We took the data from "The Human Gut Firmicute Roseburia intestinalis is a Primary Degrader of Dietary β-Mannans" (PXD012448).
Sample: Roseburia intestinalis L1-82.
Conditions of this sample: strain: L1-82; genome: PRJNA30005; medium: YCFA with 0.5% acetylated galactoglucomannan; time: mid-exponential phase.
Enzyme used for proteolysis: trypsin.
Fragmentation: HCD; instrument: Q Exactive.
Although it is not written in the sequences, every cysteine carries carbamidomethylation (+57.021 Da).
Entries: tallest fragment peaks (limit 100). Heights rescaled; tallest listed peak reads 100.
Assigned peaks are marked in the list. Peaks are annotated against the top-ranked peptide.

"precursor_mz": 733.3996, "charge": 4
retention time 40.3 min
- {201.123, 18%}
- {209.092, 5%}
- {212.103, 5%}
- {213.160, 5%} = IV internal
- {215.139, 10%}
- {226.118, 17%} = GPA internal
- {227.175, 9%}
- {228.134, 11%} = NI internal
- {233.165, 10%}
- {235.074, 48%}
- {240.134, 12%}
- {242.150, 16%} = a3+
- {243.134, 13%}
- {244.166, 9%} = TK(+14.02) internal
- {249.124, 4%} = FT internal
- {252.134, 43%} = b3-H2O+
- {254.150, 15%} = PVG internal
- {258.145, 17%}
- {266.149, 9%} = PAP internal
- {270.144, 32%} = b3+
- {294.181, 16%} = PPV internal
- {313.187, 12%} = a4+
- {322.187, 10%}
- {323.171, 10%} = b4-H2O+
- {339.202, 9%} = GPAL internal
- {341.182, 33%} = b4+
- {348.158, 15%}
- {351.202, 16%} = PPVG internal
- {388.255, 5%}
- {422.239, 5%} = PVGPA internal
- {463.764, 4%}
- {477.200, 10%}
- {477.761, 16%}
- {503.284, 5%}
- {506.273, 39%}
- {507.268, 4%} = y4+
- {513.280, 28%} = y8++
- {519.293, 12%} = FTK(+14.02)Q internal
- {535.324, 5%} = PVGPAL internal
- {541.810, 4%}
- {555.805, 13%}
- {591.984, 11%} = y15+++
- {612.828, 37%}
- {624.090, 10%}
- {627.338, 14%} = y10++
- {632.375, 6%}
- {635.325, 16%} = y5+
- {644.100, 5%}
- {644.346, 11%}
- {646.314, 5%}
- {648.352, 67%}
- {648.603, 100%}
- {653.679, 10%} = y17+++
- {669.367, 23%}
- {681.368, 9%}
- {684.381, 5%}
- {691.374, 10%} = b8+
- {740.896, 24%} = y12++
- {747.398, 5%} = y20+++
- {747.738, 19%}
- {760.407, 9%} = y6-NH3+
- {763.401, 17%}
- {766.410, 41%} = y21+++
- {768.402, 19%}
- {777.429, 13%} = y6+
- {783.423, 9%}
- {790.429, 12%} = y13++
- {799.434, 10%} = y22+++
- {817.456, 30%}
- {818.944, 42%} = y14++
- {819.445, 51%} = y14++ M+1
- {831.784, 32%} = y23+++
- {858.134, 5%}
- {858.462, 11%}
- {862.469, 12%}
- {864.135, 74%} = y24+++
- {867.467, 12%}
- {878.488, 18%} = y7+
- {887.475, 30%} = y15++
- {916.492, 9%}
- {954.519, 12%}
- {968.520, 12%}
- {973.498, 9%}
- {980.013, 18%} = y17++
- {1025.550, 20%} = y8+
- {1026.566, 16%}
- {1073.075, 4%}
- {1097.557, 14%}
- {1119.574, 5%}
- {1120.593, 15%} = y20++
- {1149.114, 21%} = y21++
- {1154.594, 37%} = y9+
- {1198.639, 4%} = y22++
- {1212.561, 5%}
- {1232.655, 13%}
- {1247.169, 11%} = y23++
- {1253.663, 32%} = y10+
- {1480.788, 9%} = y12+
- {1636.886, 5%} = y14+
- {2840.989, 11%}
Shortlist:
  ATPAPPVGPALGQHGVNIVEFTK(+14.02)QFNAR	fairly high, 90%
Modifications: methylation on K23; Formula: C133H208N38O37; Calculated monoisotopic mass: 2929.5563 Da; Precursor error: +4.4 ppm; Intensity explained: 53%; Bonds covered: 18 of 27; Species: Roseburia intestinalis; Precursor neutral mass: 2929.569 Da